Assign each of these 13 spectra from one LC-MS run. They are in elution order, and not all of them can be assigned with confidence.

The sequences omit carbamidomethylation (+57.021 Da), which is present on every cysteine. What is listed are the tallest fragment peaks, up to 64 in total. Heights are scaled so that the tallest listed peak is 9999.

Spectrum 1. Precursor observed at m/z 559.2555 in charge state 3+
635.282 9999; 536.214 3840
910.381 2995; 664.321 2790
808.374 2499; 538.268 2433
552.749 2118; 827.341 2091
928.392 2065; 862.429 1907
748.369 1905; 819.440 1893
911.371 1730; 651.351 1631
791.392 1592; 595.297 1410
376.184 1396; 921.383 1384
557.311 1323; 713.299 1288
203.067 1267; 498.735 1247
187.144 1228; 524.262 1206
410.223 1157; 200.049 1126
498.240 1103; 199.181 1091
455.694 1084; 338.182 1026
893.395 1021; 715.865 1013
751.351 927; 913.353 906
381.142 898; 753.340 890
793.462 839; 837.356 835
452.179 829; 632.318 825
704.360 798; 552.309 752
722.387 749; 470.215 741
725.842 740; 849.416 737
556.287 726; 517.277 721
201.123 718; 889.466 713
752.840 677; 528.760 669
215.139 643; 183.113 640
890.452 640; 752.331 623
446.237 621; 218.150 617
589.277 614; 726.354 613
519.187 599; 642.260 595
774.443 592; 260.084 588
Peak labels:
y3: 376.184
b9-H2O 2+: 455.694
b4: 470.215
y4-NH3: 519.187
y4: 536.214
y5: 635.282
b6: 642.260
b7: 713.299
y6: 748.369
b8: 827.341
y7: 849.416
b9-H2O: 910.381
b9-NH3: 911.371
b9: 928.392
Hits: {"FNAHGDANTIVCNS[Formyl]K": "high"}
Explained intensity: 37%

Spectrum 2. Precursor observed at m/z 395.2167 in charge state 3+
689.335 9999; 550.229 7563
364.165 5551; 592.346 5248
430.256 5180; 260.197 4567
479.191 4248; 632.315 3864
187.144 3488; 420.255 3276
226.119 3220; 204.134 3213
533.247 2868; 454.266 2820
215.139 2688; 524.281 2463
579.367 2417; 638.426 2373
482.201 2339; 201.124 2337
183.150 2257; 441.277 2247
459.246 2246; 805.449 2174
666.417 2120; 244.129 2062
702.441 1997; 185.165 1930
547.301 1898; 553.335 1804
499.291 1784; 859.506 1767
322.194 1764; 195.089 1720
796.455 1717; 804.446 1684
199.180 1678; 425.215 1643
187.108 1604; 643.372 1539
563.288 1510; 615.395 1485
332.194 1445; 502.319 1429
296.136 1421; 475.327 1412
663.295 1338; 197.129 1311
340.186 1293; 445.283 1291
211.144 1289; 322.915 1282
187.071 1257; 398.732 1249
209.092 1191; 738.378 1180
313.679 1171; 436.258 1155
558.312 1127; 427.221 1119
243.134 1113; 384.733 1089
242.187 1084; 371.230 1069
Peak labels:
b2: 187.071
y2-H2O: 242.187
y2: 260.197
y3-H2O: 371.230
y7 2+: 420.255
b5: 482.201
y9 2+: 499.291
y4: 502.319
y5: 615.395
y6: 702.441
Hits: {"GQ[Deamidated]SAHSLLEIK": "moderate"}

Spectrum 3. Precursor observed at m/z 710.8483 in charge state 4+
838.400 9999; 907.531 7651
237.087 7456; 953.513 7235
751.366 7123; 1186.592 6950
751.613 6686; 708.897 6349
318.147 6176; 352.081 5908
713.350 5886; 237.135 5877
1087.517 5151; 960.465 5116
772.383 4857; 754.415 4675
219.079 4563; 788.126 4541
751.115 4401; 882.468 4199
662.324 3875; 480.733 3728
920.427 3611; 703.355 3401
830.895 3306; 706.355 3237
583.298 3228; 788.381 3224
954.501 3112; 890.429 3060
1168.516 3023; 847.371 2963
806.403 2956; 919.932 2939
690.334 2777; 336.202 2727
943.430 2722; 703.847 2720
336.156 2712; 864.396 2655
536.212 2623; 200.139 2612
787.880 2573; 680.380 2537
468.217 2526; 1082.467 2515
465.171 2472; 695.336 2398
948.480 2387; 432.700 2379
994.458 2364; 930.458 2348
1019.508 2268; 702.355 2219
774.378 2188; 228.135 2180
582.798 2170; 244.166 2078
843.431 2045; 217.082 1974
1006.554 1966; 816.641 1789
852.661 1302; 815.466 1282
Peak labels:
b10 2+: 582.798
b10 2+ 13C: 583.298
b12-H2O 2+: 703.847
y6: 706.355
b7: 772.383
y14-CH4SO 2+: 806.403
y14 2+: 838.400
y15 2+: 919.932
y15 2+ 13C: 920.427
y8: 948.480
Hits: {"TAENKLDTKYPYVCHAELNAIM[Oxidation]NK as its M+1 isotope": "high"}
Explained intensity: 16%

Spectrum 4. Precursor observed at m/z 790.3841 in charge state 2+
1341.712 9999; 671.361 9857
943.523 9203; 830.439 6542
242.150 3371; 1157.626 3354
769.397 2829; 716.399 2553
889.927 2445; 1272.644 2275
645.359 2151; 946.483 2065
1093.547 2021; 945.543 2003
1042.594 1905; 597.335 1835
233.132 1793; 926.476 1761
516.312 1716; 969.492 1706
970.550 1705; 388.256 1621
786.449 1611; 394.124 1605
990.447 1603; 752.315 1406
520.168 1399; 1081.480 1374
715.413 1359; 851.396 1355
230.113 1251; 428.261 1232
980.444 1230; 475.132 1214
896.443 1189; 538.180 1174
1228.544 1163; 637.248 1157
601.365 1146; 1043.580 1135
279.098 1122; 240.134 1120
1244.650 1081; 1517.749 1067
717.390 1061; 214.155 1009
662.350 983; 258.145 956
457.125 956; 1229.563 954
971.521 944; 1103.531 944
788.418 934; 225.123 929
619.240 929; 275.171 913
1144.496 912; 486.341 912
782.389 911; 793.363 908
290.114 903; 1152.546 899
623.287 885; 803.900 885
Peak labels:
y2-NH3: 258.145
y2: 275.171
b3-H2O: 290.114
y3: 388.256
int YDD: 394.124
y4: 516.312
b5-H2O: 520.168
b5: 538.180
b6-H2O: 619.240
b6: 637.248
y5: 645.359
y6: 716.399
y7: 830.439
y8: 943.523
y9: 1042.594
y10: 1157.626
y11: 1272.644
Hits: {"GSYDDVLNAEQLQK": "very high"}
Explained intensity: 33%

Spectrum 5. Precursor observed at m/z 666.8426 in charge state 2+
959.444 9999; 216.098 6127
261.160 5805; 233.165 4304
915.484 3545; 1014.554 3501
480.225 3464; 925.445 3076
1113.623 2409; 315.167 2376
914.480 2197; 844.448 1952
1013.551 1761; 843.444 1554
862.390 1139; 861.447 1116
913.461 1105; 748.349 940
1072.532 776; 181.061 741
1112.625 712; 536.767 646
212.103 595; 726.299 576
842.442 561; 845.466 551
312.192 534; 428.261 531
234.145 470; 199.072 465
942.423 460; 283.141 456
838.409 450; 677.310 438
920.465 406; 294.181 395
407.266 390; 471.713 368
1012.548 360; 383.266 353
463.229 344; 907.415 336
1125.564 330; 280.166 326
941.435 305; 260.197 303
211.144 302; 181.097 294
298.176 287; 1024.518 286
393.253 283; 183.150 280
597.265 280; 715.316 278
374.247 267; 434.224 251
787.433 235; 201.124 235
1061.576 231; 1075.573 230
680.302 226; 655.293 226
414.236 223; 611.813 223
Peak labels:
a2: 233.165
y2: 234.145
b2: 261.160
int PNA: 283.141
b3: 374.247
y4: 434.224
y9-NH3 2+: 471.713
y9 2+: 480.225
y10 2+: 536.767
int PNAS[Formyl]QA: 597.265
y6: 677.310
y7: 748.349
y8: 862.390
y9-H2O: 941.435
y9-NH3: 942.423
y9: 959.444
y10: 1072.532
Hits: {"FLIPNAS[Formyl]QAESK": "high"}
Explained intensity: 41%

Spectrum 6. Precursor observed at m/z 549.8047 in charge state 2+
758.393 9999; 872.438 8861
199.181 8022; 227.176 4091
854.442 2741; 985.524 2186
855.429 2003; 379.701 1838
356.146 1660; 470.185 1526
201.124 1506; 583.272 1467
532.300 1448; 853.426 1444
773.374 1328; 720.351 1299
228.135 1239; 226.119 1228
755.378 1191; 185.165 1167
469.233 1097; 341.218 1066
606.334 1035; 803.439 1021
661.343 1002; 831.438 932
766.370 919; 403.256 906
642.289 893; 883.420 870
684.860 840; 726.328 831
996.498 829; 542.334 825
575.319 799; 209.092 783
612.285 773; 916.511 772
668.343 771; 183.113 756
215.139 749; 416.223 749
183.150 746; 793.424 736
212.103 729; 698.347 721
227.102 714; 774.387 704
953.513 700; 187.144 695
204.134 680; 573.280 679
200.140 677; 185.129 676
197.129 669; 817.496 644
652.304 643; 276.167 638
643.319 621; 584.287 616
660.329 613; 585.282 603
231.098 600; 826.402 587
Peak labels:
a2: 199.181
int LN-CO: 200.140
int PE-H2O: 209.092
int NP: 212.103
int PE: 227.102
b2: 227.176
int LN: 228.135
b3: 341.218
int PEE: 356.146
y6 2+: 379.701
y3: 403.256
int PEEI: 469.233
int NPEE: 470.185
y4: 532.300
int PEEIE[Methyl]: 612.285
y5: 661.343
y6: 758.393
y7: 872.438
y8: 985.524
Hits: {"ILNPEEIE[Methyl]K": "moderate", "ILNPEE[Methyl]IEK": "very low"}

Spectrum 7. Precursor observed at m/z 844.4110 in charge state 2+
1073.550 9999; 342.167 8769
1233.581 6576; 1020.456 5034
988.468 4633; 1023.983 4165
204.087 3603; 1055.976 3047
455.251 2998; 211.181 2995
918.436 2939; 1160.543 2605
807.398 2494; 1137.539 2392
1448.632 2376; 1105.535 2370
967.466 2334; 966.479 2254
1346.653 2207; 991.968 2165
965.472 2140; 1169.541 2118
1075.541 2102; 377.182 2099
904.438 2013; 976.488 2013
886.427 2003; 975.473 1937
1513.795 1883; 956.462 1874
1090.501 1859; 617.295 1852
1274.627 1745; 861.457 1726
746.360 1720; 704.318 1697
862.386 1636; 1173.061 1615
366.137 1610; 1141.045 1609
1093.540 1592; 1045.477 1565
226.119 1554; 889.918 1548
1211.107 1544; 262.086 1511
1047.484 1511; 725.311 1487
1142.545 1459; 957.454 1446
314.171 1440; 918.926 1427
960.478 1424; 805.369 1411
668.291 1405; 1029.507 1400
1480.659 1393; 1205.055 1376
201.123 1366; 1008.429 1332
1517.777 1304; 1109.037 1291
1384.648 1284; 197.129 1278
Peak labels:
a3: 314.171
b3: 342.167
b4: 455.251
y11 2+: 617.295
y9: 976.488
y10: 1073.550
y11: 1233.581
y12: 1346.653
Hits: {"[Formyl]-DVVICPDASLEDAKK": "very low"}

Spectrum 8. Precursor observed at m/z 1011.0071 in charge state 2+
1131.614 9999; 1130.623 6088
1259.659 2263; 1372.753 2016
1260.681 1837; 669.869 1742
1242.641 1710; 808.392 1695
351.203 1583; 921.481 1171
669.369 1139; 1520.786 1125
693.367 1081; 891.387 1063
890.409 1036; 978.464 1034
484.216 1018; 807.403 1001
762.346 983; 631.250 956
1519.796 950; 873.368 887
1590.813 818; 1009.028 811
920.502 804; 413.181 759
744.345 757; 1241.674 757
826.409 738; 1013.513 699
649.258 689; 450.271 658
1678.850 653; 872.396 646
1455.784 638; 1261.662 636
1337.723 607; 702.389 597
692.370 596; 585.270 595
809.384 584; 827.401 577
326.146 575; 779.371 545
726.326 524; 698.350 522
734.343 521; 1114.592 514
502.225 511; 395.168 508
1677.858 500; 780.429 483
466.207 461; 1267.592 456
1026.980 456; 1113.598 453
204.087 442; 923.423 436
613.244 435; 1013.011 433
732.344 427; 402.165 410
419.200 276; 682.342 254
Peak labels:
b5-H2O: 326.146
y3: 351.203
b6-H2O: 413.181
int SAM[Oxidation]L: 419.200
y4: 450.271
b7-H2O: 484.216
b7: 502.225
b8-H2O: 631.250
b8: 649.258
int PLLDNQ[Deamidated]: 682.342
y6: 693.367
b9-CH4SO: 698.350
b9-H2O: 744.345
b9: 762.346
y7: 808.392
b10-CH4SO: 826.409
b10-H2O: 872.396
b10-NH3: 873.368
b10: 890.409
y8: 921.481
y10-H2O: 1113.598
y10-NH3: 1114.592
y10: 1131.614
y11-H2O: 1241.674
y11-NH3: 1242.641
y11: 1259.659
y12: 1372.753
y13-CH4SO: 1455.784
y13: 1519.796
y13 13C: 1520.786
y14: 1590.813
y15: 1677.858
y15 13C: 1678.850
Hits: {"AGGSASAM[Oxidation]LQPLLDNQ[Deamidated]VGFK": "low", "AGGSASAM[Oxidation]LQPLLDN[Deamidated]QVGFK": "low"}

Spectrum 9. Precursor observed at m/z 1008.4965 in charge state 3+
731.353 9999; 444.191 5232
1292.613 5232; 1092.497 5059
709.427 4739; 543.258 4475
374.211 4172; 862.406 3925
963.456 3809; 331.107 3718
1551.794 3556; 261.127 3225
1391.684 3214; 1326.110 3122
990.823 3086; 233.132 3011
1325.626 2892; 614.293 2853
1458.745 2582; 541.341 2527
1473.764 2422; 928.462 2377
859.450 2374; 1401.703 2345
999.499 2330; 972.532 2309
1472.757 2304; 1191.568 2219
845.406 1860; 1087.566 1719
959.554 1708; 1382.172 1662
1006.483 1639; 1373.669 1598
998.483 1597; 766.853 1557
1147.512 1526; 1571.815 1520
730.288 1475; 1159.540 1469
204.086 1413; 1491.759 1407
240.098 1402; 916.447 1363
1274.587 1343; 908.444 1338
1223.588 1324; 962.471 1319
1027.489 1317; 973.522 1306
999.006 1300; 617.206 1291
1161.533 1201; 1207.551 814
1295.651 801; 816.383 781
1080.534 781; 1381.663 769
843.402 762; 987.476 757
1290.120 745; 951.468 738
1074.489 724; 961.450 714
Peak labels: none
Hits: none found

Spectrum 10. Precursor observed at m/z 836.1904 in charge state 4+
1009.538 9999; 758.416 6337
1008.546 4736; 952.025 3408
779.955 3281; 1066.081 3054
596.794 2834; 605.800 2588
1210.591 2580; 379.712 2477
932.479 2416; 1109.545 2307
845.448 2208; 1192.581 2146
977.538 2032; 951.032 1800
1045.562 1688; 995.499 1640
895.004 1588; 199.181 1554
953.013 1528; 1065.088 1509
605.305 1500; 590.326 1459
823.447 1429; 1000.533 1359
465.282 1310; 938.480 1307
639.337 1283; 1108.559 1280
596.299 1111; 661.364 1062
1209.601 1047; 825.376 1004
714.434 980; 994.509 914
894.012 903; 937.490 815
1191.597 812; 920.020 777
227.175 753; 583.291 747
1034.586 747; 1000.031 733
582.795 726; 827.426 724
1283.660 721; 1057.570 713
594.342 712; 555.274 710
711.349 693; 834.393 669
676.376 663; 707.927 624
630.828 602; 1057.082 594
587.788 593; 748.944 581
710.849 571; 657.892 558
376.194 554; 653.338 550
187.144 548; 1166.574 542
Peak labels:
a2: 199.181
b2: 227.175
y3: 376.194
y7 2+: 379.712
b4: 465.282
y5: 590.326
b11-H2O 2+: 596.299
b11-NH3 2+: 596.794
b11 2+: 605.305
b12-NH3 2+: 653.338
y6: 661.364
b6: 676.376
b13-NH3 2+: 710.849
b13-NH3 2+ 13C: 711.349
y7: 758.416
b7: 823.447
b15-NH3 2+: 825.376
y8: 845.448
y9: 932.479
b8: 937.490
y17 2+: 953.013
b9: 994.509
y10: 1045.562
b10: 1108.559
b11-H2O: 1191.597
b11-NH3: 1192.581
b11: 1209.601
b23-H2O 2+: 1283.660
Hits: {"IITHPNFNGNTLDNDIM[Dioxidation]LIKLSSPATLNSR": "moderate"}

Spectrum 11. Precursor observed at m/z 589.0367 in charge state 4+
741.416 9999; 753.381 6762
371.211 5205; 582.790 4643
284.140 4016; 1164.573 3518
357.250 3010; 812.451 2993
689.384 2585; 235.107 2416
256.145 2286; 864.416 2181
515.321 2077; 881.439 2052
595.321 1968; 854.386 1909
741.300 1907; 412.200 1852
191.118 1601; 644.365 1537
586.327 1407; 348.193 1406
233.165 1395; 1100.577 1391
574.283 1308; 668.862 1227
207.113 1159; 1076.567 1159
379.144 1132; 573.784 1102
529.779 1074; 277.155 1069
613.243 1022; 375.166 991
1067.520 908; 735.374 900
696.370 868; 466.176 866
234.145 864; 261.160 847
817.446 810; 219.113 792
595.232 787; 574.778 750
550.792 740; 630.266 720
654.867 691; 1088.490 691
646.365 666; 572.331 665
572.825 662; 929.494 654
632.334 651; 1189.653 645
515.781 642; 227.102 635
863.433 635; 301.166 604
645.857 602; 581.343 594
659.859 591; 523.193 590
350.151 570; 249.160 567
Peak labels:
a2: 191.118
b2: 219.113
y2: 234.145
int IYA: 348.193
b3: 379.144
int PWQ: 412.200
b4: 466.176
y10-CH4SO 2+: 550.792
y10-H2O 2+: 573.784
y10-H2O 2+ 13C: 574.283
y10 2+: 582.790
b5-H2O: 595.232
b5: 613.243
y7-CH4SO: 689.384
y7-H2O: 735.374
b6: 741.300
y7: 753.381
y8-CH4SO: 817.446
b7: 854.386
y8-H2O: 863.433
y8-NH3: 864.416
y8: 881.439
y9: 1067.520
b9: 1088.490
y10-CH4SO: 1100.577
y10: 1164.573
Hits: {"AFCSFQIYAVPWQGTM[Oxidation]TLSK as its M+2 isotope": "very high"}
Explained intensity: 43%

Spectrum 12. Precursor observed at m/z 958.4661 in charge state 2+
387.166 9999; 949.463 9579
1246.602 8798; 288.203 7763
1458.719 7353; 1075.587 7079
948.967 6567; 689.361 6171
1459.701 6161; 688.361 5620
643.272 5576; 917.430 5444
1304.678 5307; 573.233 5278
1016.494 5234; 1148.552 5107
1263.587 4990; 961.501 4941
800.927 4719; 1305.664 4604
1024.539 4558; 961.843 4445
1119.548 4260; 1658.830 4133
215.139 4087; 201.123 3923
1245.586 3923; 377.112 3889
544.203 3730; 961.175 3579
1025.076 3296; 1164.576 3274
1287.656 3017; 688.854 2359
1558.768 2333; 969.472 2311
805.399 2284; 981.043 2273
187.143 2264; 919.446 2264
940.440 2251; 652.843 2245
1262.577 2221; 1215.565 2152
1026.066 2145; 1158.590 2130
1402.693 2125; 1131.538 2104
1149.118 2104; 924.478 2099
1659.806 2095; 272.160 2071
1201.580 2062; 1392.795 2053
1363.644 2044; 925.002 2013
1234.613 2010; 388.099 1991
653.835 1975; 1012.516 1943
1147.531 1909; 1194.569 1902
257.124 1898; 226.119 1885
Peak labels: none
Hits: no reliable match

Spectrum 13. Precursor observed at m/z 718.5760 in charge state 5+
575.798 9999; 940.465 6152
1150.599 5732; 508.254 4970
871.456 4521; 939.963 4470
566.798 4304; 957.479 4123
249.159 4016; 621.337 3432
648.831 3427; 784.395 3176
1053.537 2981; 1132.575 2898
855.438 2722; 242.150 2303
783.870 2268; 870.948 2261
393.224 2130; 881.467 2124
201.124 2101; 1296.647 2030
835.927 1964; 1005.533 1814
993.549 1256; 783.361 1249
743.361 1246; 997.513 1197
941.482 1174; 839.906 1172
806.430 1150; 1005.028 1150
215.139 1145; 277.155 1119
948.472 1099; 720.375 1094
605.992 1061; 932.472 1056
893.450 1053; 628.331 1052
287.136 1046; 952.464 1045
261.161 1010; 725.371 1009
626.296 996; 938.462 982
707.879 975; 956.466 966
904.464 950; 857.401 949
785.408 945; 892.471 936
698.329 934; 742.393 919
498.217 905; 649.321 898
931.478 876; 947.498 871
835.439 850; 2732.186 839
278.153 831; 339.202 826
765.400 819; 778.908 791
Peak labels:
y3: 393.224
b5-NH3: 498.217
y4: 508.254
y10-H2O 2+: 566.798
y10 2+: 575.798
y5: 621.337
b6: 628.331
y6: 784.395
y7: 855.438
b9-H2O: 881.467
y8-H2O: 938.462
b20 2+: 1005.028
b20 2+ 13C: 1005.533
y9: 1053.537
y10-H2O: 1132.575
y10: 1150.599
Hits: {"QSLGELIGTLNAAKVPADTEVVCAPPTAYIDFAR as its M+1 isotope": "high"}
Explained intensity: 40%

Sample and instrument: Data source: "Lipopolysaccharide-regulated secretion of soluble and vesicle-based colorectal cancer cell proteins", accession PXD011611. The sample is from Homo sapiens. Sample conditions: health: colorectal cancer. Cleavage enzyme: trypsin. The spectra come from Q Exactive, and fragmentation was by HCD.